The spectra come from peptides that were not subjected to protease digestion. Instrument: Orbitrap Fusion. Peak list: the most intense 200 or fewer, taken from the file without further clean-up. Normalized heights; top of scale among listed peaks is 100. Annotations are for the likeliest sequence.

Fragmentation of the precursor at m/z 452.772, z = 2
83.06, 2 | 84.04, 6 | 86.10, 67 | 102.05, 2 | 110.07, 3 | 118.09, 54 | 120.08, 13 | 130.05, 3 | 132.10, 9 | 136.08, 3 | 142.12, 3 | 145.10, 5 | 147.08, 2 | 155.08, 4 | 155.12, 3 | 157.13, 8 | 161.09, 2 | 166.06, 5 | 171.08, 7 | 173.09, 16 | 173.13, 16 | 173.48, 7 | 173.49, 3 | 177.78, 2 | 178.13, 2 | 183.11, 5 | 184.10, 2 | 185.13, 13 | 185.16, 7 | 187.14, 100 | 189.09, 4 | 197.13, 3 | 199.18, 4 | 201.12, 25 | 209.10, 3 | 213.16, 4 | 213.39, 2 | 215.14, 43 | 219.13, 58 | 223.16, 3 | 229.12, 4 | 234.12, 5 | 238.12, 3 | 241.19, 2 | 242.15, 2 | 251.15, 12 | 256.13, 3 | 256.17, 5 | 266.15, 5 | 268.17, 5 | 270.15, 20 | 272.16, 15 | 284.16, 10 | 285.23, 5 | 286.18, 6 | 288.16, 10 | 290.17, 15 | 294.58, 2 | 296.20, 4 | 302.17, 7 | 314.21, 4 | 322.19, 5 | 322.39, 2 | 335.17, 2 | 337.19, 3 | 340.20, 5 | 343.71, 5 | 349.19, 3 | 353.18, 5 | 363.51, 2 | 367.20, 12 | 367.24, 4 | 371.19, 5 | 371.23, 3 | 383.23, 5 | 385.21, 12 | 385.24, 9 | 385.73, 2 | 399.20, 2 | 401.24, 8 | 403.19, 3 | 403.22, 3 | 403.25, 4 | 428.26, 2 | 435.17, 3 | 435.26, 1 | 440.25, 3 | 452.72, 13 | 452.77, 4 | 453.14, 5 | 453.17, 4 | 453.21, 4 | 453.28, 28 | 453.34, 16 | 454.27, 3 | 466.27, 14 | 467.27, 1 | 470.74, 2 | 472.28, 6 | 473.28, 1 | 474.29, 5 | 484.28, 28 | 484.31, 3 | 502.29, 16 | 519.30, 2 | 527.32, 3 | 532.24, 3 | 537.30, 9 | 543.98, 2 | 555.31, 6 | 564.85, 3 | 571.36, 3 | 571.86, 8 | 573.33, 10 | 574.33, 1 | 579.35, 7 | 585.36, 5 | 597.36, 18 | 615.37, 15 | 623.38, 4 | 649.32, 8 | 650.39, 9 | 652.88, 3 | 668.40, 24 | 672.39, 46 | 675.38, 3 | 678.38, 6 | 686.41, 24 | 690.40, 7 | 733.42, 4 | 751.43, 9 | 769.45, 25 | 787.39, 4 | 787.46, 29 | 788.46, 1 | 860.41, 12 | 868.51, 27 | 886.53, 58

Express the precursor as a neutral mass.
With 1.00728 as the proton mass, (m/z − 1.00728) × 2 = 903.529 Da.

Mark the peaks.
86.10 is imm(L/I); 118.09 is y(1)+; 145.10 is int. AT-CO; 155.08 is int. AT-H2O; 157.13 is int. IA-CO; 161.09 is int. ST-CO; 171.08 is int. ST-H2O; 173.09 is int. AT; 185.13 is int. IA; 185.16 is int. VI-CO; 187.14 is a(2)+; 189.09 is int. ST; 197.13 is b(2)-H2O+; 201.12 is y(2)-H2O+; 213.16 is int. VI; 215.14 is b(2)+; 219.13 is y(2)+; 268.17 is int. IAT-H2O; 270.15 is int. STV-H2O; 272.16 is y(3)-H2O+; 284.16 is b(3)-H2O+; 286.18 is int. IAT; 288.16 is int. STV; 290.17 is y(3)+; 296.20 is int. TVI-H2O; 302.17 is b(3)+; 314.21 is int. TVI; 385.21 is b(4)-H2O+; 385.24 is y(4)-H2O+; 401.24 is int. LSTV; 403.22 is b(4)+; 403.25 is y(4)+; 474.29 is a(5)+; 484.28 is b(5)-H2O+; 484.31 is y(5)-H2O+; 502.29 is b(5)+; 585.36 is y(6)-H2O+; 597.36 is b(6)-H2O+; 615.37 is b(6)+; 668.40 is b(7)-H2O+; 672.39 is y(7)-H2O+; 686.41 is b(7)+; 690.40 is y(7)+; 769.45 is b(8)-H2O+; 787.46 is b(8)+; 788.46 is b(8)+ isotope

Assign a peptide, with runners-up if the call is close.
{"TLSTVIATV": "very strong"}

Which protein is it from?
Atrophin-1 (ATN1, P54259), residues 613 to 621.

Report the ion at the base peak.
The peak at m/z 187.14 comes from a(2)+, that is, the first 2 residues (TL), charge 1+, minus CO.